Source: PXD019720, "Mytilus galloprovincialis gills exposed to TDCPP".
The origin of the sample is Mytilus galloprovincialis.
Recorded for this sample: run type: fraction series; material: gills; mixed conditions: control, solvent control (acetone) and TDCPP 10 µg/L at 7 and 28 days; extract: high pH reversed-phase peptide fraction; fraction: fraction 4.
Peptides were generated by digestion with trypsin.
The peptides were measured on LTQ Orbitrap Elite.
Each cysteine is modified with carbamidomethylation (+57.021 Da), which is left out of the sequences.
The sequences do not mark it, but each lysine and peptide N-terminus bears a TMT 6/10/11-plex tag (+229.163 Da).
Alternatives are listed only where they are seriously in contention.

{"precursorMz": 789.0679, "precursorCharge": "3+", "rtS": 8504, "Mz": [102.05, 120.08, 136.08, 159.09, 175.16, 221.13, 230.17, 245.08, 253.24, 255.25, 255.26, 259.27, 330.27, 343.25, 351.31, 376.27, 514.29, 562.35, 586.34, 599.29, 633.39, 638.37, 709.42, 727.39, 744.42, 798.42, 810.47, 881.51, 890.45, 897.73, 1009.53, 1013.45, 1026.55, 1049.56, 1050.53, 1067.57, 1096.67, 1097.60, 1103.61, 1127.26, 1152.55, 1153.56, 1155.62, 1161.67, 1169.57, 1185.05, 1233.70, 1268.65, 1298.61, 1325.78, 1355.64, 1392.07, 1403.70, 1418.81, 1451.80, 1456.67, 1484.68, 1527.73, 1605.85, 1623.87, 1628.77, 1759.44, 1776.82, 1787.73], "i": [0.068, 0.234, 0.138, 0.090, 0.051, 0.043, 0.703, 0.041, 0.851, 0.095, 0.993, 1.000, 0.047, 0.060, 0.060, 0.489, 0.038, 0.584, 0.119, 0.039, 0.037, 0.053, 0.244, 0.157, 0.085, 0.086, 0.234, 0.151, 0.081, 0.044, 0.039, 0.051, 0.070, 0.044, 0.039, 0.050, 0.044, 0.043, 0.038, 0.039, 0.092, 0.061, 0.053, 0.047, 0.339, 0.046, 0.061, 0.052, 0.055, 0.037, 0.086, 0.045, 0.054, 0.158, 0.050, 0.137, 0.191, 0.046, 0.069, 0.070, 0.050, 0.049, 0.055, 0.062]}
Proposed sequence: RTQEYFDEGEATFWK - near certain, 99%
Formula: C103[13C]8H159N23[15N]2O32; Theoretical neutral mass: 2364.1792 Da; Mass error: +1.1 ppm; Matched intensity: 44%; Backbone bonds with an ion: 9 of 14; From protein: Endonuclease/exonuclease/phosphatase domain-containing protein (MGAL_10B017030, A0A8B6C964); Residues: 745-759; Taxon: Mytilus galloprovincialis; Observed mass: 2364.182 Da
Matched peaks:
230.17: intact tag
562.35: y2+
376.27: y1+
1169.57: b7+
709.42: y3+
810.47: y4+
120.08: imm. F
1484.68: b10+
727.39: b4-NH3+
881.51: y5+
136.08: imm. Y
1152.55: b7-NH3+
159.09: imm. W
1355.64: b9+
744.42: b4+
890.45: b5-NH3+
102.05: imm. E
1298.61: b8+
1067.57: y7+
1049.56: y7-H2O+
1050.53: y7-NH3+